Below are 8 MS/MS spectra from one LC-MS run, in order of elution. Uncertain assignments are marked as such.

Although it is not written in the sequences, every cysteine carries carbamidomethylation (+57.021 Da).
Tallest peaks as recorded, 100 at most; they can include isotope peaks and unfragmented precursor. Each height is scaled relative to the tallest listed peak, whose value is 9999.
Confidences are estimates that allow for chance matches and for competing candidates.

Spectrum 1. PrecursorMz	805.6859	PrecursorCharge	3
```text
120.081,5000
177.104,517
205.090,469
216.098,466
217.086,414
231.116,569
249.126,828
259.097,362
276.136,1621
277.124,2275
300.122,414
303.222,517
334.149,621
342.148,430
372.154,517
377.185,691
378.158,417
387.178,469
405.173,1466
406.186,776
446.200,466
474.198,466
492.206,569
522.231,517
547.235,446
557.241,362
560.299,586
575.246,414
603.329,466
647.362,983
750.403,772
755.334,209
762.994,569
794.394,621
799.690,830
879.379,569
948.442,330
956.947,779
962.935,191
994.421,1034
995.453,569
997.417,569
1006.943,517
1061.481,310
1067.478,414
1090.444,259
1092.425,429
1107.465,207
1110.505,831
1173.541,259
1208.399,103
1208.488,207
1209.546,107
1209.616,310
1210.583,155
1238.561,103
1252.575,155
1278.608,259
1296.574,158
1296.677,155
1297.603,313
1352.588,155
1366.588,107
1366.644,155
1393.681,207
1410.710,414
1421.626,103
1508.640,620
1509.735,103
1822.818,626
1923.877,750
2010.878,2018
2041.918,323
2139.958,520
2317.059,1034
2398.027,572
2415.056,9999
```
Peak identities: 547.24 y(9)++ | 1208.49 y(10) +D | 1508.64 y(13) +NSV | 1822.82 y(16) +NSL | 1923.88 y(17) +T | 2010.88 y(18) +S | 2139.96 y(19) +E | 276.14 b(3) +AGF | 405.17 b(4) +E | 492.21 b(5) +S | 277.12 y(4)-H2O++ | 1110.51 y(10)-H3PO4 | 956.95 y(18)-H3PO4++ | 997.42 y(18)-NH3++ | 2041.92 y(19)-H3PO4 | 474.20 b(5)-H2O | 575.25 b(6)-H2O | 377.19 a(4) | 799.69 parent-H2O+++ | 2415.06 parent | 120.08 F immonium
Best hit: AGFESTNSLNSVDNSFSSTS[Phospho]RK (speculative); alternatively AGFESTNSLNSVDNSFSS[Phospho]TSRK (speculative); alternatively AGFESTNSLNSVDNSFS[Phospho]STSRK (speculative); alternatively AGFESTNSLNSVDNS[Phospho]FSSTSRK (speculative)
The fragments leave the site open.
Observed mass: 2414.036 Da

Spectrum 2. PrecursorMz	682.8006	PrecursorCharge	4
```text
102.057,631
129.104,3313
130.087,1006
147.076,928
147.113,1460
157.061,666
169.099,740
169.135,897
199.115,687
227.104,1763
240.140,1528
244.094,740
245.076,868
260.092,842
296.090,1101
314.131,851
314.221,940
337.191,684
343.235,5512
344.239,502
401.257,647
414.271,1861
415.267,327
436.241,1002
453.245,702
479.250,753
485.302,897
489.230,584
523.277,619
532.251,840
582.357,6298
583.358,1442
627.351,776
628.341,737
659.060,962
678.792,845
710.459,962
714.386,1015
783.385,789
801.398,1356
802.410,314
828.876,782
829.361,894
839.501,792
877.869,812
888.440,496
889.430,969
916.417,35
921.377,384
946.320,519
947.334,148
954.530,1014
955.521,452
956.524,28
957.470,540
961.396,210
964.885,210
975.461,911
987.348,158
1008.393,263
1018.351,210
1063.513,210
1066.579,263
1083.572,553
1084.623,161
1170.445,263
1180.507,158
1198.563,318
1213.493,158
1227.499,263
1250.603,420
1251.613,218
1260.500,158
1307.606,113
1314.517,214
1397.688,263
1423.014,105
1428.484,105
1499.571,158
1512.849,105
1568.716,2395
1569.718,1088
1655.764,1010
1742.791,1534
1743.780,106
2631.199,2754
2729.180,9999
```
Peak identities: 147.11 y(1) +K | 343.24 y(3) +PV | 414.27 y(4) +A | 485.30 y(5) +A | 582.36 y(6) +P | 710.46 y(7) +K | 839.50 y(8) +E | 954.53 y(9) +D | 1083.57 y(10) +E | 314.22 b(3) +KGK | 627.35 b(6) +PES | 714.39 b(7) +S | 801.40 b(8) +S | 888.44 b(9) +S | 975.46 b(10) +S | 1314.52 b(13) +S[Phospho]GD | 129.10 y(1)-H2O | 130.09 y(1)-NH3 | 1568.72 y(15)-H2O | 1655.76 y(16)-H3PO4 | 1742.79 y(17)-H3PO4 | 169.10 b(2)-NH3 | 523.28 b(5)-NH3 | 783.39 b(8)-H2O | 957.47 b(10)-H2O | 227.10 int. PE | 245.08 int. DE | 102.06 E immonium | 344.24 y(3) iso1 | 583.36 y(6) iso1 | 1569.72 y(15)-H2O iso1 | 1743.78 y(17)-H3PO4 iso1
Best hit: KGKPESSSSSS[Phospho]GDESDEDEKPAAPVK (tentative); alternatively KGKPESSSSSSGDES[Phospho]DEDEKPAAPVK (speculative); alternatively KGKPESSSSS[Phospho]SGDESDEDEKPAAPVK (speculative)
The fragments leave the site open.
Observed mass: 2727.173 Da

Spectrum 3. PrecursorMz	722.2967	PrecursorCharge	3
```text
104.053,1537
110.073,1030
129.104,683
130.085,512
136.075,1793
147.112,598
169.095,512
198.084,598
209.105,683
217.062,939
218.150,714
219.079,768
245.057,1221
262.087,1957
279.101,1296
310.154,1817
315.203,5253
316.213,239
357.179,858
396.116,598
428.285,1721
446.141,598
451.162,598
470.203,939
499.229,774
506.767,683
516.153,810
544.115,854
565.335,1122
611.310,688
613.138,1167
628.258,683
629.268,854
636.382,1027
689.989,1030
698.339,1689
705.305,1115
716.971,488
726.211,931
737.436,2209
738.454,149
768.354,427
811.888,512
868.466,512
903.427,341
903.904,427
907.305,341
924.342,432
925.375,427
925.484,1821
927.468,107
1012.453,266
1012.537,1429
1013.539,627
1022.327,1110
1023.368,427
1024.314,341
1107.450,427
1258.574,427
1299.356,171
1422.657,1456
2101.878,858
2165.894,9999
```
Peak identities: 147.11 y(1) +K | 218.15 y(2) +A | 315.20 y(3) +P | 428.29 y(4) +L | 565.34 y(5) +H | 636.38 y(6) +A | 737.44 y(7) +T | 868.47 y(8) +M | 925.48 y(9) +G | 1012.54 y(10) +S | 506.77 y(10)++ | 1258.57 y(12) +DM | 262.09 b(2) +M[Oxidation]N | 544.12 b(4) +S[Phospho]D | 907.31 b(7) +SIY | 1022.33 b(8) +D | 129.10 y(1)-H2O | 130.09 y(1)-NH3 | 903.43 y(17)-H3PO4++ | 245.06 b(2)-NH3 | 446.14 b(4)-H3PO4 | 613.14 b(5)-H2O | 726.21 b(6)-H2O | 924.34 b(8)-H3PO4 | 925.38 b(17)-H3PO4++ | 209.11 int. AH | 219.08 int. MS | 310.15 int. TAH | 104.05 M immonium | 110.07 H immonium | 136.08 Y immonium | 1013.54 y(10) iso1
Best hit: M[Oxidation]NS[Phospho]DSIYDMSGMTAHLPAK (good); alternatively M[Oxidation]NSDS[Phospho]IYDMSGMTAHLPAK (speculative)
The fragments leave the site open.
Precursor error: +0.3 ppm
Matched intensity: 55%
Backbone bonds with an ion: 14 of 18
Observed mass: 2163.868 Da

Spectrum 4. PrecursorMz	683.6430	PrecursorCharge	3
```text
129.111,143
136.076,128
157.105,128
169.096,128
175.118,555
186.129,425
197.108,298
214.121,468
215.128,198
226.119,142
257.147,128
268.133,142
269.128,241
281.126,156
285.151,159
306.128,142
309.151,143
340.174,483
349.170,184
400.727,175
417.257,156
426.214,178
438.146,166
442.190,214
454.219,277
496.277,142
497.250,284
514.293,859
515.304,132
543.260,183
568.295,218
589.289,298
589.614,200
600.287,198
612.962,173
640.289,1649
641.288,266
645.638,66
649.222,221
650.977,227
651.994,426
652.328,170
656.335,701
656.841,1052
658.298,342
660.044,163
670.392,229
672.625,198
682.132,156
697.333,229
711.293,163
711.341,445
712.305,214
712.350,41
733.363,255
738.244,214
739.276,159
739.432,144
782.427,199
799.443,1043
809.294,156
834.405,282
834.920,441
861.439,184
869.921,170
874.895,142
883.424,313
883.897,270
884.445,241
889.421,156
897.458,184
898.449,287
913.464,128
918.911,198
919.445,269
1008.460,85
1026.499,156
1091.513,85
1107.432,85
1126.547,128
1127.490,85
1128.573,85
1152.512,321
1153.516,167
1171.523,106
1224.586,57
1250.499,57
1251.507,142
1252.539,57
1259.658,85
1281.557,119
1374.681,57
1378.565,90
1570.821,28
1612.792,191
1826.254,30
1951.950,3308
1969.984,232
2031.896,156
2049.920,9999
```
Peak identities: 175.12 y(1) +R | 514.29 y(4) +PIE | 670.39 y(5) +R | 799.44 y(6) +E | 656.34 y(11)++ | 136.08 b(3)++ +GRG | 438.15 b(4) +S[Phospho] | 738.24 b(7) +NAD | 809.29 b(8) +A | 496.28 y(4)-H2O | 782.43 y(6)-NH3 | 897.46 y(7)-NH3 | 1126.55 y(9)-NH3 | 340.17 b(4)-H3PO4 | 454.22 b(5)-H3PO4 | 640.29 b(7)-H3PO4 | 1152.51 b(12)-H3PO4 | 1281.56 b(13)-H3PO4 | 650.98 parent-H3PO4+++ | 442.19 int. PTQD | 129.11 R immonium | 641.29 b(7)-H3PO4 iso1 | 656.84 y(11)++ iso1 | 1153.52 b(12)-H3PO4 iso1
Best hit: GRGS[Phospho]NADAPTQDERPIER (good)
Precursor error: -0.0 ppm
Matched intensity: 26%
Backbone bonds with an ion: 8 of 17
Observed mass: 2047.907 Da

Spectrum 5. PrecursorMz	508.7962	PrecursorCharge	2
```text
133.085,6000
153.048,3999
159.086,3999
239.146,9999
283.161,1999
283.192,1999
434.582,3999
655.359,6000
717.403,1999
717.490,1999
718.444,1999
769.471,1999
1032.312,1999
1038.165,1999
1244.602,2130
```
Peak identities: 718.44 y(6) | 655.36 b(7)
Best hit: [Acetyl]-AGAGSRIKSK (tentative)
Observed mass: 1015.578 Da

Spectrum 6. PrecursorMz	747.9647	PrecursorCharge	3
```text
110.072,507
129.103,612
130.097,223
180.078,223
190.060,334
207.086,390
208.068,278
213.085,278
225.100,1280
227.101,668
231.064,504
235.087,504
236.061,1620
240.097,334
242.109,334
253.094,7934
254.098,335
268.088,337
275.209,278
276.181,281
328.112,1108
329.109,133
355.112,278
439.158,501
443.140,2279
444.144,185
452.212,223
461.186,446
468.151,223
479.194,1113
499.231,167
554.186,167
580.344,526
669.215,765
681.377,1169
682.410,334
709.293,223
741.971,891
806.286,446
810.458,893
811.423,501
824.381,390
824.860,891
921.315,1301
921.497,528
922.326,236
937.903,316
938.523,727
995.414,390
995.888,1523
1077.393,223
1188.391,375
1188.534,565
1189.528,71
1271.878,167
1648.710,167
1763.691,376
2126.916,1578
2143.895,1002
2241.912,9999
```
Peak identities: 275.21 y(2) +KK | 580.34 y(5) +GTF | 1763.69 y(15) | 995.41 y(17)++ +PE | 253.09 b(2) +DH | 479.19 b(4) +PE | 240.10 b(4)++ | 806.29 b(7) +PDD | 921.32 b(8) +D | 129.10 y(1)-H2O | 235.09 b(2)-H2O | 461.19 b(4)-H2O | 1077.39 b(10)-H2O | 225.10 a(2) | 741.97 parent-H2O+++ | 328.11 int. PDD | 443.14 int. PDDD | 110.07 H immonium | 254.10 b(2) iso1 | 444.14 int. PDDD iso1 | 922.33 b(8) iso1
Best hit: DHPEPDDDSSEQET[Phospho]GTFKK (speculative); alternatively DHPEPDDDSS[Phospho]EQETGTFKK (speculative); alternatively DHPEPDDDS[Phospho]SEQETGTFKK (speculative)
The fragments leave the site open.
Observed mass: 2240.872 Da

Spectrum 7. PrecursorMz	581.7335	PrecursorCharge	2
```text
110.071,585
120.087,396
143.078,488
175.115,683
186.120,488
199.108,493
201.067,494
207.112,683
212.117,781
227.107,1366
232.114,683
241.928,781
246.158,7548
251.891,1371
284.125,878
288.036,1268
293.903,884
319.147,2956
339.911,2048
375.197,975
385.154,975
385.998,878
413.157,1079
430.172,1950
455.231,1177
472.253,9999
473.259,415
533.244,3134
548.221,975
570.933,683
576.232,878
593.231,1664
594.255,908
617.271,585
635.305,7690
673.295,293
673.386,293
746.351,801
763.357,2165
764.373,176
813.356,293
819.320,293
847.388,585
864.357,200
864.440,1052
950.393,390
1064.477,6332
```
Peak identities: 246.16 y(2) +AR | 375.20 y(3) +E | 472.25 y(4) +P | 635.31 y(5) +Y | 455.23 y(4)-NH3 | 746.35 y(6)-NH3 | 847.39 y(7)-NH3 | 201.07 b(2)-H3PO4 | 430.17 b(4)-H3PO4 | 593.23 b(5)-H3PO4 | 819.32 b(7)-H3PO4 | 473.26 y(4) iso1
Best hit: S[Phospho]MTQYPEAR (good); alternatively SMT[Phospho]QYPEAR (speculative)
The fragments leave the site open.
Precursor error: -0.1 ppm
Matched intensity: 47%
Backbone bonds with an ion: 4 of 8
Observed mass: 1161.452 Da

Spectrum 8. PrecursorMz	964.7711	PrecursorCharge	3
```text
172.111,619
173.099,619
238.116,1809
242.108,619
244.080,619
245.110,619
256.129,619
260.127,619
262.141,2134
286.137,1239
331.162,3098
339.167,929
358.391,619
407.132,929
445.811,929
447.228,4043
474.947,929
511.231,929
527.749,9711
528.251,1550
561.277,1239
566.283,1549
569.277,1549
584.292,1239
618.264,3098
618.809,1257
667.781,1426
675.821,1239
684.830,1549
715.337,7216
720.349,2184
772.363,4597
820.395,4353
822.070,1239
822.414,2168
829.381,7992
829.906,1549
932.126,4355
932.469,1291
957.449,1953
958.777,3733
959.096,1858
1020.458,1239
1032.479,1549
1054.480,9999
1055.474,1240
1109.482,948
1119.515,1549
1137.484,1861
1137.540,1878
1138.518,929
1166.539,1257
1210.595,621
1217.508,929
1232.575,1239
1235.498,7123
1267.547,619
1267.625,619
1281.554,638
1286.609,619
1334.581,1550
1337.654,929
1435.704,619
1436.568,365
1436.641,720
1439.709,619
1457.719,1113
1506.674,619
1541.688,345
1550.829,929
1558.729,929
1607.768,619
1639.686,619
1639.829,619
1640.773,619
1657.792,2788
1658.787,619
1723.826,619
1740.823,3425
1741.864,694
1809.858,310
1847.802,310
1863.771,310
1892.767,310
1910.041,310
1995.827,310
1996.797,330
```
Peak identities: 262.14 y(2) +DK | 447.23 y(4) +GQ | 715.34 y(7) +PGN | 772.36 y(8) +G | 829.38 y(9) +G | 957.45 y(11) +GA | 1054.48 y(12) +P | 527.75 y(12)++ | 1235.50 y(13) +T[Phospho] | 618.26 y(13)++ | 1334.58 y(14) +V | 667.78 y(14)++ | 1506.67 y(16) +AT | 1281.55 y(28)++ | 331.16 b(4) | 584.29 b(7) +PGV | 1558.73 b(18) | 1657.79 b(19) +V | 245.11 y(2)-NH3 | 1137.54 y(13)-H3PO4 | 1217.51 y(13)-H2O | 569.28 y(13)-H3PO4++ | 618.81 y(14)-H3PO4++ | 1337.65 y(15)-H3PO4 | 1232.58 y(28)-H3PO4++ | 566.28 b(7)-H2O | 822.41 b(10)-H2O | 1166.54 b(14)-H2O | 1541.69 b(18)-NH3 | 1640.77 b(19)-NH3 | 1740.82 b(20)-H3PO4 | 932.13 parent-H3PO4+++ | 958.78 parent-H2O+++ | 959.10 parent-NH3+++ | 238.12 int. GTP-H2O | 256.13 int. GTP | 407.13 int. T[Phospho]PGA | 528.25 y(12)++ iso1 | 932.47 parent-H3PO4+++ iso1 | 1055.47 y(12) iso1 | 1658.79 b(19) iso1
Best hit: ATGTPGVGAQDGATTTATVT[Phospho]PGAGGPGNGQDK (good)
Precursor error: -0.7 ppm
Matched intensity: 71%
Backbone bonds with an ion: 12 of 31
Observed mass: 2891.291 Da

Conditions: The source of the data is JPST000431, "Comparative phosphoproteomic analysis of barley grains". The study asks how abscisic acid signalling through protein phosphorylation changes during after-ripening, when barley seed dormancy is lost. Phosphoproteomes of embryos from barley grains were compared. Sample conditions: organism: Hordeum vulgare; material: seed embryo; extract: phosphopeptide enrichment (HAMMOC). The proteins were cleaved with trypsin. The spectra were recorded on TripleTOF 5600.